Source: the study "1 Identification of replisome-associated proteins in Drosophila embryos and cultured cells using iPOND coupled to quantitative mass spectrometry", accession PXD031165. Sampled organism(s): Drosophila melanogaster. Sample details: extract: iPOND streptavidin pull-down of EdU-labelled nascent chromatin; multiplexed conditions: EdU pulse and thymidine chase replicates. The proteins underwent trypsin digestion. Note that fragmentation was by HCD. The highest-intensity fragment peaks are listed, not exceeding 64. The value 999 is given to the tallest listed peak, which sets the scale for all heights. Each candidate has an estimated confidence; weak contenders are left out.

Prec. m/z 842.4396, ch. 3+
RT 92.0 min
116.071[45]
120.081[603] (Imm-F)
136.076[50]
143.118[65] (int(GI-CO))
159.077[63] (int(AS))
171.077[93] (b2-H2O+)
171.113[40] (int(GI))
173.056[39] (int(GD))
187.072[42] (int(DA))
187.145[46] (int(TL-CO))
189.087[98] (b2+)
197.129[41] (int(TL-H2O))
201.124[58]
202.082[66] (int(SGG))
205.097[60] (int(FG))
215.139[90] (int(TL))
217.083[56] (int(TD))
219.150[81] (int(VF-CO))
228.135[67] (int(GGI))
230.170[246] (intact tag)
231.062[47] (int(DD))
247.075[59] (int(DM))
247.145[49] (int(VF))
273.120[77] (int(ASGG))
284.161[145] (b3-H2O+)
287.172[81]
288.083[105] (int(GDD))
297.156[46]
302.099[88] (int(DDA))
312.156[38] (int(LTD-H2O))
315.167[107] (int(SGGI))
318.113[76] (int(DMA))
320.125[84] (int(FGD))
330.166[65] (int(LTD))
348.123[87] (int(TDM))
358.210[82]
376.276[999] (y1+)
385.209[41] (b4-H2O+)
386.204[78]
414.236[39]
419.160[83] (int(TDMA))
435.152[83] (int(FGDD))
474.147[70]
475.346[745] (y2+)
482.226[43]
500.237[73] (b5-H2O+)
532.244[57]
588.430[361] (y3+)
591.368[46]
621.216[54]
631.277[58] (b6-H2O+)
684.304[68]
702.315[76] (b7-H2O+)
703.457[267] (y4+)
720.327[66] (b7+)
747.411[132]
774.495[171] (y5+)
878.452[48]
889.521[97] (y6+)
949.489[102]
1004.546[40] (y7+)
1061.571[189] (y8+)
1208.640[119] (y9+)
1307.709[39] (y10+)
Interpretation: STLTDMAIASGGIVFGDDADLVK(+229.16) (99%)
Modifications: a TMT 6/10/11-plex tag on K23 | Molecular formula: C107[13C]4H182N25[15N]O38S | Precursor mass error: +1.4 ppm | Explained intensity: 85% | Cleavages seen: 12 of 22 | Taxon: Drosophila melanogaster | Residues the ladder does not order: S1-T2, L3-A7, I8-I13